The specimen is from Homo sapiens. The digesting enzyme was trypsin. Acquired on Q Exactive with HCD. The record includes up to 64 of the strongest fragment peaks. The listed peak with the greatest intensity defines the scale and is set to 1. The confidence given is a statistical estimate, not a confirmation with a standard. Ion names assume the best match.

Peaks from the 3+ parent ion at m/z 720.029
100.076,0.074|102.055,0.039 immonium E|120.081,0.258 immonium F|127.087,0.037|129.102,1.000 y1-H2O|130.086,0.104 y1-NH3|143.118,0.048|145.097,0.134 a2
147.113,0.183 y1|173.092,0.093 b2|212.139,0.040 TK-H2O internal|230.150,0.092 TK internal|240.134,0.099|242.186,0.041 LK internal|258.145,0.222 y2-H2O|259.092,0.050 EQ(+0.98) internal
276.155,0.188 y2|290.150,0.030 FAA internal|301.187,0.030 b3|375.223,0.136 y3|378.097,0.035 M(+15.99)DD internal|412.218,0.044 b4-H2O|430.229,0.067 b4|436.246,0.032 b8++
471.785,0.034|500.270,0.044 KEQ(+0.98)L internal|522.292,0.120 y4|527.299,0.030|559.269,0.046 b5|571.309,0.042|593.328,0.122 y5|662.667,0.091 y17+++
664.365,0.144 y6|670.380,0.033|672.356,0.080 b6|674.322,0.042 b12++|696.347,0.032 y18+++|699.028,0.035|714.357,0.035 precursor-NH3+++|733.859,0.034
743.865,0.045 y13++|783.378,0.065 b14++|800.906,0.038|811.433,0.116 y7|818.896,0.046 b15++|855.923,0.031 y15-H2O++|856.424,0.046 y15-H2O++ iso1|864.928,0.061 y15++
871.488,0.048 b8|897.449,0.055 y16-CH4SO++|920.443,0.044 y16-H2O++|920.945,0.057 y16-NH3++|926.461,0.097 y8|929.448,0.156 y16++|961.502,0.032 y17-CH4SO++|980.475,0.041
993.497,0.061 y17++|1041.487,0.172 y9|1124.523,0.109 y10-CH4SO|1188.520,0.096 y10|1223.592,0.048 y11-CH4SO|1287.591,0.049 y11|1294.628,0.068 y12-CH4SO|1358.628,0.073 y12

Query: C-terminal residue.
It is lysine (K).

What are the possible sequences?
ATKEQ(+0.98)LKAVM(+15.99)DDFAAFVEK [confident, 98%]